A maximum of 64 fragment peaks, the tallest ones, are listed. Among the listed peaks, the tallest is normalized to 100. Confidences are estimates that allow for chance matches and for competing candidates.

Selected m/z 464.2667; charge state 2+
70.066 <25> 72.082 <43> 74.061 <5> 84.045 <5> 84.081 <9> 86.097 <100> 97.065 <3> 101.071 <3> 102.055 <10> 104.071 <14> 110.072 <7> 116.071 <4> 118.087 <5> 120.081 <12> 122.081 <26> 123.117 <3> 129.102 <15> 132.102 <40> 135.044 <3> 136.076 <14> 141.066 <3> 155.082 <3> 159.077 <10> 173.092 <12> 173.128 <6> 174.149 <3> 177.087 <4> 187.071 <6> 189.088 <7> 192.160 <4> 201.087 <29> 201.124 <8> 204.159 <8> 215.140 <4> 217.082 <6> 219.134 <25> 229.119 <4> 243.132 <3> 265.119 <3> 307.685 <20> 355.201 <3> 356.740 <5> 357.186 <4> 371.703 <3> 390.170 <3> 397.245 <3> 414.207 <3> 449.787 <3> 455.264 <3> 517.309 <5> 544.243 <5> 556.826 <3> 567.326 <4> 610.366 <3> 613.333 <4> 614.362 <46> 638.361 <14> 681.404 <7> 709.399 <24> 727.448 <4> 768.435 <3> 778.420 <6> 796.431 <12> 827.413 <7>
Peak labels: 132.10 is y1 +L; 219.13 is y2 +S; 727.45 is y7; 201.09 is b2 +AE; 357.19 is b3 +R; 567.33 is b5 +PL; 638.36 is b6 +A; 709.40 is b7 +A; 355.20 is b7²⁺; 796.43 is b8 +S; 201.12 is y2-H2O; 778.42 is b8-H2O; 173.09 is a2; 610.37 is a6; 681.40 is a7; 768.44 is a8; 455.26 is precursor-H2O²⁺; 141.07 is internal AS-H2O; 159.08 is internal AS; 70.07 is P immonium; 84.05 is E-H2O immonium; 86.10 is L/I immonium; 102.06 is E immonium
Sequence: AERPLAASL (99%)
Modified residues: none
Chemical formula: C40H70N12O13
Calculated monoisotopic mass: 926.5185 Da
Mass error: +0.3 ppm
Intensity explained: 52%
Bonds covered: 6 of 8
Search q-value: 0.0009
From protein: Transmembrane protein 80 (TMEM80, Q96HE8)
Residues: 84-92
Taxon: Homo sapiens
Neutral mass: 926.519 Da

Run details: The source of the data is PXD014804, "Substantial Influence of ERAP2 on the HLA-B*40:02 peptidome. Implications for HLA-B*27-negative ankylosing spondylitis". Species sampled: Homo sapiens. These are peptides measured without any protease digest. Tandem mass spectra were obtained on Q Exactive by means of HCD fragmentation.